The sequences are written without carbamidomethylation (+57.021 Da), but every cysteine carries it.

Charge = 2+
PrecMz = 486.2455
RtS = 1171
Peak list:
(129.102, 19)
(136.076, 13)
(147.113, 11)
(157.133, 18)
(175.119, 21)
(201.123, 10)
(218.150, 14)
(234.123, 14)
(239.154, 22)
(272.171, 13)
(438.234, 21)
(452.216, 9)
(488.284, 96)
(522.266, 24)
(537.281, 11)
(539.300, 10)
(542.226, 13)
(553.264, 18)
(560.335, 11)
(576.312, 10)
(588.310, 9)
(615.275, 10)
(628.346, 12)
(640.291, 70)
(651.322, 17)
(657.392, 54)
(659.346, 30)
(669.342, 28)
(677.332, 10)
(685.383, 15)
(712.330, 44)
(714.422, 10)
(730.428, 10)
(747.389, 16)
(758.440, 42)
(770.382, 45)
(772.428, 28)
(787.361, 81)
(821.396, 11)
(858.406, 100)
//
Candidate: LAFSDGYAK
Match confidence: high, 99%
Close rivals: none found
PTMs: none; Precursor error: +0.5 ppm; Share of listed intensity explained: 37%; Cleavages seen: 7 of 8; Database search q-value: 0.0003; Measured neutral mass: 970.476 Da
Fragment matches: y1-H2O = 129.102 | Imm-Y = 136.076 | y1 = 147.113 | a2 = 157.133 | y2-NH3 = 201.123 | y2 = 218.150 | y4 = 438.234 | y5 = 553.264 | y6 = 640.291 | y7 = 787.361 | y8 = 858.406

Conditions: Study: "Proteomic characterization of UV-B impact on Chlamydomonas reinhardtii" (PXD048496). The analysed material came from Chlamydomonas reinhardtii. Sample conditions: material: cells, membrane-enriched pellet; treatment: UV-B; time: 16 h; medium: High Salt Medium. Digestion protease: trypsin. The measurements were made on Q Exactive HF.